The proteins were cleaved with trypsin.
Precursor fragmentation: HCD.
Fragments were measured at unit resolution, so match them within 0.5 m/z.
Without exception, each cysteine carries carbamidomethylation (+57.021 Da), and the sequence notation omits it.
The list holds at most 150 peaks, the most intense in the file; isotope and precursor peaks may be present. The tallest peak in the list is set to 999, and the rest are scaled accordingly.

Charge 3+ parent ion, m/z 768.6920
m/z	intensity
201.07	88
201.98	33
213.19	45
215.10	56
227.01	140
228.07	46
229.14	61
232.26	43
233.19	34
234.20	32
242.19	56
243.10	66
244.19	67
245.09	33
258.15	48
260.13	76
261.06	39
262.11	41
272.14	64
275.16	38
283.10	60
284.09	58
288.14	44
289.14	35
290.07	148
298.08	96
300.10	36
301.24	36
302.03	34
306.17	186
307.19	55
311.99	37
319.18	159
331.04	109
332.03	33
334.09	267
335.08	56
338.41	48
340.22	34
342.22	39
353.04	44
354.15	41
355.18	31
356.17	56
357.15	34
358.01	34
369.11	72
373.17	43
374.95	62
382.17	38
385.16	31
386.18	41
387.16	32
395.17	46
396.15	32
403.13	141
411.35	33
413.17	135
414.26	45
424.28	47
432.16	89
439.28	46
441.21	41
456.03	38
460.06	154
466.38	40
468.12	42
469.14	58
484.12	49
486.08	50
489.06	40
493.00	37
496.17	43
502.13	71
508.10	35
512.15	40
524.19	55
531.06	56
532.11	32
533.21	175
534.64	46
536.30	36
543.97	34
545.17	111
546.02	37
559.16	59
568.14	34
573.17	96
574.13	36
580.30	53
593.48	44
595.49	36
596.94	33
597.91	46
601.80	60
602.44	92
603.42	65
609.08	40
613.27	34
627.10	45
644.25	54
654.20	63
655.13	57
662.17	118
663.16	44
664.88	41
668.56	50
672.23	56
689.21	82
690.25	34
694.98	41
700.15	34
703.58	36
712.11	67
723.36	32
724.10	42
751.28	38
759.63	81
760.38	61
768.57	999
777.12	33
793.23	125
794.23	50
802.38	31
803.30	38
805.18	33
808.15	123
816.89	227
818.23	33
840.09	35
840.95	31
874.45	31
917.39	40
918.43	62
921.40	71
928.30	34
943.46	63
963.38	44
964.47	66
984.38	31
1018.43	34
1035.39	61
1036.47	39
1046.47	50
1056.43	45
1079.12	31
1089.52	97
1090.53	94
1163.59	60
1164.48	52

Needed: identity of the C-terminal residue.
Arginine [R].

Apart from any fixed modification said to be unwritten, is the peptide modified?
No.

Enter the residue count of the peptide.
Peptide length = 21 residues.

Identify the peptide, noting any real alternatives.
1. GICEIVPEADGQNQMETLSGR, probability 0.99

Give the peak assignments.
y3 = 319.18; b3 = 331.04; y4 = 432.16; b4 = 460.06; y5 = 533.21; b5 = 573.17; b5 isotope = 574.13; b6-H2O = 654.20; y6 = 662.17; y6 isotope = 663.16; b6 = 672.23; b7-H2O = 751.28; y7 = 793.23; y7 isotope = 794.23; y15++ = 816.89; y8 = 921.40; y9 = 1035.39; y9 isotope = 1036.47